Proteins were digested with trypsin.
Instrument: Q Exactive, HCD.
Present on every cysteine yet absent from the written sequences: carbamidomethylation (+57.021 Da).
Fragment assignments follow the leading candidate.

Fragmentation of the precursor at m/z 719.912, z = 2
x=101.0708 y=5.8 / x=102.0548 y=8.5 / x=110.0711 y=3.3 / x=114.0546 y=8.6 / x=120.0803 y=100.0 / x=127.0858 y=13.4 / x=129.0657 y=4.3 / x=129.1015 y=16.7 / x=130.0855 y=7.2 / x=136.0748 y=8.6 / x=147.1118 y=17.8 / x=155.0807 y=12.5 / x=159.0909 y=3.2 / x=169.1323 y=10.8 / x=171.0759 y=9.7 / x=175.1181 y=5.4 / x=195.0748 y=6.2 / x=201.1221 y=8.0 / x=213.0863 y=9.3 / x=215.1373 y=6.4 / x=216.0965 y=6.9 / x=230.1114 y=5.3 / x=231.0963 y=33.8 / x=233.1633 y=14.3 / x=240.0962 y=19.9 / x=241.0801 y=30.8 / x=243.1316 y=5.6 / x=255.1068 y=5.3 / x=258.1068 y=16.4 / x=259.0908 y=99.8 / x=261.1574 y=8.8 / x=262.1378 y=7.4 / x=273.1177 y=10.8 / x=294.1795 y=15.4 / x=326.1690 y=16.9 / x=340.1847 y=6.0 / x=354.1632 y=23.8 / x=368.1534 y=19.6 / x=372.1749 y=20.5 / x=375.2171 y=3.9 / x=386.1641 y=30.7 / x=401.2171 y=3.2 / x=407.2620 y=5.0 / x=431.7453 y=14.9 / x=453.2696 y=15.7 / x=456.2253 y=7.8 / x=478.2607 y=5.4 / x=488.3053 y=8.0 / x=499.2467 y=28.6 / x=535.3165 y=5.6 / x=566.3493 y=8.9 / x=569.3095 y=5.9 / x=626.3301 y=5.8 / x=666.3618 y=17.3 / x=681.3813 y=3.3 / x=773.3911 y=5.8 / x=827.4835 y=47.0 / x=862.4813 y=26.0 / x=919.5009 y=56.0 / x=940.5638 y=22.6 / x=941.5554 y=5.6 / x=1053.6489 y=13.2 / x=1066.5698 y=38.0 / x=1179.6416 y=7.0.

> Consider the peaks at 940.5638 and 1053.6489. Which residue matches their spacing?
Peak-to-peak difference 113.0851; matches leucine or isoleucine (L/I), residue mass 113.0841.

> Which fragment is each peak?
{"y1 +K": 147.1118, "y2 +D": 262.1378, "y3 +I": 375.2171, "y4 +L": 488.3053, "y7 +PLE": 827.4835, "y8 +L": 940.5638, "y9 +L": 1053.6489, "b1 +[Acetyl]-A": 114.0546, "b2 +G": 171.0759, "b3 +S": 258.1068, "b4 +Q": 386.1641, "b5 +L": 499.2467, "y1-H2O": 129.1015, "y1-NH3": 130.0855, "b3-H2O": 240.0962, "b4-H2O": 368.1534, "a3": 230.1114, "int. GSQ-H2O": 255.1068, "int. GSQ": 273.1177, "int. PLE": 340.1847, "int. LPLE": 453.2696, "int. PLELI": 566.3493, "int. PLELID": 681.3813, "imm(Q)": 101.0708, "imm(E)": 102.0548}

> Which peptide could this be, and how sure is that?
[Acetyl]-AGSQLLPLELIDK (prob. 0.99)
Probable co-eluting peptide: EEIFGPVMQIFK, charge 2, m/z 719.38; its peaks: b2 259.0908, y2 294.1795, b3 372.1749, y3 407.2620, y4 535.3165, y5 666.3618, y7 862.4813, y8 919.5009, y9 1066.5698